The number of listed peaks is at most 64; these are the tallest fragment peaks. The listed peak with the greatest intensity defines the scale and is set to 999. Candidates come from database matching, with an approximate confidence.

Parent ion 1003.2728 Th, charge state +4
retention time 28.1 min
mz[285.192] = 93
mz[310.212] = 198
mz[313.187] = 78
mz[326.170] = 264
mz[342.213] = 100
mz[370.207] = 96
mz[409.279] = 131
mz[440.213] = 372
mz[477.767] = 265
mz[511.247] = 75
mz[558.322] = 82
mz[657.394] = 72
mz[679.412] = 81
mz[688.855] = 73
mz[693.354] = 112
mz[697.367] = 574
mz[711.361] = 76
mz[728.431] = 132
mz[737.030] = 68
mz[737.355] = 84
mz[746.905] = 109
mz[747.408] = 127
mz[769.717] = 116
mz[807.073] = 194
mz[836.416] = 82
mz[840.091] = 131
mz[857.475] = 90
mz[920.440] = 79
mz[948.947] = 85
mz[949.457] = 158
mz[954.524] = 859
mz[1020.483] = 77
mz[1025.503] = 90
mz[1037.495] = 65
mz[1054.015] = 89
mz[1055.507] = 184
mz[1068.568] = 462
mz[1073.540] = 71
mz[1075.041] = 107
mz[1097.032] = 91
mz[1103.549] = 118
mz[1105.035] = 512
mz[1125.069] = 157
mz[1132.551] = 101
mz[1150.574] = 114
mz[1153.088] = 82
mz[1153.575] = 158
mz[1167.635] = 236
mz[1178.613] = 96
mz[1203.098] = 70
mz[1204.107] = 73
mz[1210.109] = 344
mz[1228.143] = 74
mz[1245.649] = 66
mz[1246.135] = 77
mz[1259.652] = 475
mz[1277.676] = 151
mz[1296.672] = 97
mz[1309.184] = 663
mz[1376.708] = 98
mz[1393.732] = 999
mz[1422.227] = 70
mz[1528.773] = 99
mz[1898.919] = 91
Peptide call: IGAAGPIVIDNSSHFRM(+15.99)DPDVPLVVPEVNPEAVNSLPK (uncertain) or IGAAGPIVIDNSSHFRM(+15.99)DPDVPLVVPEVNPEAVNSIPK (uncertain)
Fragment annotation (top candidate):
- 558.322: y5
- 657.394: y6
- 728.431: y7
- 857.475: y8
- 954.524: y9
- 477.767: y9(2+)
- 1068.568: y10
- 1167.635: y11
- 1296.672: y12
- 1393.732: y13
- 697.367: y13(2+)
- 746.905: y14(2+)
- 1073.540: y29(3+)
- 313.187: b4
- 370.207: b5
- 679.412: b8
- 949.457: b18(2+)
- 1055.507: b20(2+)
- 1105.035: b21(2+)
- 737.030: b21(3+)
- 1153.575: b22(2+)
- 1210.109: b23(2+)
- 807.073: b23(3+)
- 1259.652: b24(2+)
- 840.091: b24(3+)
- 1309.184: b25(2+)
- 1422.227: b27(2+)
- 1528.773: b29(2+)
- 1376.708: y13-NH3
- 688.855: y13-NH3(2+)
- 1178.613: b13-NH3
- 285.192: a4
- 342.213: a5
- 310.212: internal PIV
- 326.170: internal VPE
- 409.279: internal VPLV
- 440.213: internal PEVN
- 511.247: internal PEAVN
- 747.408: y14(2+) 13C

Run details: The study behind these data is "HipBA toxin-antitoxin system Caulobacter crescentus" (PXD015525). Source species: Caulobacter vibrioides NA1000. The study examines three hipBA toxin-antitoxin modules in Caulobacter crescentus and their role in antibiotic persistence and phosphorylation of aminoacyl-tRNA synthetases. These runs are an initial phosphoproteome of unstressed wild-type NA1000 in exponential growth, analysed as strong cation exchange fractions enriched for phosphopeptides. The enzyme used for digestion was trypsin. The instrument in this experiment was Q Exactive; ions were fragmented by HCD.